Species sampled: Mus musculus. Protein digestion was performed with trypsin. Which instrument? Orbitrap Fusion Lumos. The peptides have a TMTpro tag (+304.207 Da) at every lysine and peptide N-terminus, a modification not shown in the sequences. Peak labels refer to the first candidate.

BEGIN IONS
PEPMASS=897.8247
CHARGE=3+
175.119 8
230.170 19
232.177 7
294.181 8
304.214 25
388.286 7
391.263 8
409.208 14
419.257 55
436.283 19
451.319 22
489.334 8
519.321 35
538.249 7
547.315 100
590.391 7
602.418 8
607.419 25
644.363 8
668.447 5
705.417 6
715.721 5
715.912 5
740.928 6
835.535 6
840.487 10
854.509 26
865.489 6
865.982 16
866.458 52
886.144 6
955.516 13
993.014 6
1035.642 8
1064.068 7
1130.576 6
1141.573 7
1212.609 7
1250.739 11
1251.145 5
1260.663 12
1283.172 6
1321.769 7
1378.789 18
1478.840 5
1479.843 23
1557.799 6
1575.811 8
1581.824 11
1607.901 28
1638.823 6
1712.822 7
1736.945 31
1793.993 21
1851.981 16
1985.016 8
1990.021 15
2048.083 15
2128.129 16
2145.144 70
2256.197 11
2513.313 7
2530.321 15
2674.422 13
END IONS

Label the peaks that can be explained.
{"y1": 451.32, "y2": 607.42, "y2^2": 304.21, "y4": 835.54, "y6": 1035.64, "y8": 1250.74, "y9": 1321.77, "y10": 1378.79, "y11": 1479.84, "y13": 1607.90, "y14": 1736.95, "y15": 1851.98, "y17": 2048.08, "y18": 2145.14, "y18^3": 715.72, "b1": 419.26, "b2": 547.32, "b3": 644.36, "b5": 840.49, "b6": 955.52, "b8": 1141.57, "b9": 1212.61, "y2-NH3": 590.39, "y3-NH3": 705.42, "y18-NH3": 2128.13, "y18-H2O^2": 1064.07, "y19-NH3": 2256.20, "a1": 391.26, "a2": 519.32, "PPV internal": 294.18, "PPVD internal": 409.21, "PPVDE internal": 538.25}

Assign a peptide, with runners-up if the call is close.
NQPPVDEGATGASQSLLDRK (99%)